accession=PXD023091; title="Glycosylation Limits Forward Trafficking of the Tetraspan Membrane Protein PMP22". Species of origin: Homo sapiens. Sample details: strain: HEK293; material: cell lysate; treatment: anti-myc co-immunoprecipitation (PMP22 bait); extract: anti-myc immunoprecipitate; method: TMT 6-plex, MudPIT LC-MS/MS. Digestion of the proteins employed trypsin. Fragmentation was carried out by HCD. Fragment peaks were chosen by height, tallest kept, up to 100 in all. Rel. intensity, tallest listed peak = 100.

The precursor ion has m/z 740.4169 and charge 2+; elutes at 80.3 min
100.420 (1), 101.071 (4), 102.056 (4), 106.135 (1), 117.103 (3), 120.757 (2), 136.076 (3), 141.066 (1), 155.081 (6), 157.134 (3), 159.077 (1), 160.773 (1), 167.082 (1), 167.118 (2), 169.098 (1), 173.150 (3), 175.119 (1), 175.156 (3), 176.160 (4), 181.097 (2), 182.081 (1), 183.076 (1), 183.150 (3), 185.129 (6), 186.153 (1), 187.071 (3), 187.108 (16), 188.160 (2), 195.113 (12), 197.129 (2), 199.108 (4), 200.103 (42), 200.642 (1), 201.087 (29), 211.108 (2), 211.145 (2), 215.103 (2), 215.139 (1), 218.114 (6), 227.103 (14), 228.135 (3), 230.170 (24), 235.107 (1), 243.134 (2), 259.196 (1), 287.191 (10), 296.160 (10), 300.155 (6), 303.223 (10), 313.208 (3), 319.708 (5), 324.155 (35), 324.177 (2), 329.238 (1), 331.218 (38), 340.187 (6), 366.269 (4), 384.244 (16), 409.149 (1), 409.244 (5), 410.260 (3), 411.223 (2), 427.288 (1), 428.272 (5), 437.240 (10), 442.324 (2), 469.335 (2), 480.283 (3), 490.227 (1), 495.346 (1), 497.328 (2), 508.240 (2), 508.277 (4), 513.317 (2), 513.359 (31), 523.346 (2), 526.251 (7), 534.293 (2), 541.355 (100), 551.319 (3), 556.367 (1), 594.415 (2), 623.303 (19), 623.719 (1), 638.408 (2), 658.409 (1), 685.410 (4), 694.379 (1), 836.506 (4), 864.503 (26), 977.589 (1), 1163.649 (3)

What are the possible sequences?
[TMT6plex]-TPLPPELADVQA (secure)

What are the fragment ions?
immonium Q = 101.071, immonium E = 102.056, internal-LA-CO = 157.134, internal-AD-CO = 159.077, internal-PP-CO = 167.118, internal-PL-CO = 183.150, internal-LA = 185.129, internal-AD = 187.071, internal-DV-CO = 187.108, internal-PP = 195.113, internal-PE-CO = 199.108, y(2)-H2O = 200.103, y(2)-NH3 = 201.087, internal-PL = 211.145, internal-DV = 215.103, internal-EL-CO = 215.139, y(2) = 218.114, internal-PE = 227.103, internal-VQ = 228.135, whole tag = 230.170, internal-EL = 243.134, y(3)-NH3 = 300.155, a(1) = 303.223, internal-PPE = 324.155, b(1) = 331.218, internal-PEL = 340.187, b(2)-H2O = 410.260, internal-PELA = 411.223, b(2) = 428.272, internal-LPPE = 437.240, internal-PPELA = 508.277, a(3) = 513.359, b(3)-H2O = 523.346, internal-PELAD = 526.251, internal-PLPPE = 534.293, b(3) = 541.355, internal-PPELAD = 623.303, b(4) = 638.408, a(6) = 836.506, b(6) = 864.503, b(7) = 977.589, b(9) = 1163.649

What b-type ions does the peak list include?
b1, b2, b3, b4, b6, b7 and b9.

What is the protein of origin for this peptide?
Zinc finger protein 706 (ZNF706, Q9Y5V0), residues 65 to 76.